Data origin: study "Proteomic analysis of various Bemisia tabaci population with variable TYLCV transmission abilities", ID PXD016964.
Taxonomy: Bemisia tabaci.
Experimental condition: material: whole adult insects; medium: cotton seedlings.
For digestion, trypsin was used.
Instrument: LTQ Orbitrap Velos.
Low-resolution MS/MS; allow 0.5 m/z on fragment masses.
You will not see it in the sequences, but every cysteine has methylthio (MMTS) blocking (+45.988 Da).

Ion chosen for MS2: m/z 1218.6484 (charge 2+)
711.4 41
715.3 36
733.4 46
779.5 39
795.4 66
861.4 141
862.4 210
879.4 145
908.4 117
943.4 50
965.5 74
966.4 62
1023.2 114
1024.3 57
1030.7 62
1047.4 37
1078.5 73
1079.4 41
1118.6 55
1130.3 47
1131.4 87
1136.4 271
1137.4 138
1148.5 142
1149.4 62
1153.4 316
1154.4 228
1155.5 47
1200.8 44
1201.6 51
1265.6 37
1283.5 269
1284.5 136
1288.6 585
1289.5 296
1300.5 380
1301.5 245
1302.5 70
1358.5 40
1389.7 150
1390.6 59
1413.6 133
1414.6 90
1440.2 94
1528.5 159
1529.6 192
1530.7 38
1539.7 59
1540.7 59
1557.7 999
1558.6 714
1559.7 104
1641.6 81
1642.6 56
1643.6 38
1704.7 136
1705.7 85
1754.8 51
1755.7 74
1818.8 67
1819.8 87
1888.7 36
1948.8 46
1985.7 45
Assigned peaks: 965.5: y8, 1078.5: y9, 1288.6: y11, 1389.7: y12, 1557.7: y14, 779.5: y14(2+), 1704.7: y15, 1818.8: y16, 879.4: b7, 1047.4: b9, 1148.5: b10, 1358.5: b12, 1819.8: b16, 1539.7: y14-18, 715.3: b6-17, 861.4: b7-18, 862.4: b7-17, 1130.3: b10-18, 1131.4: b10-17, 1079.4: y9 iso1, 1149.4: b10 iso1, 1289.5: y11 iso1, 1390.6: y12 iso1, 1558.6: y14 iso1, 1705.7: y15 iso1
Leading candidate: EFVLENFPATPILNYALEVEK
Confidence: high
Modifications: none
Elemental formula: C115H174N24O34
Theoretical neutral mass: 2435.2624 Da
Error: +8.1 ppm
Protein match: ATP-citrate synthase (BEMITA_LOCUS6533, A0A7S5LK56)
Organism: Bemisia tabaci
Precursor neutral mass: 2435.282 Da
Order taken from the database: E1-E5, P8-A9, P11-I12, N14-A16, L17-K21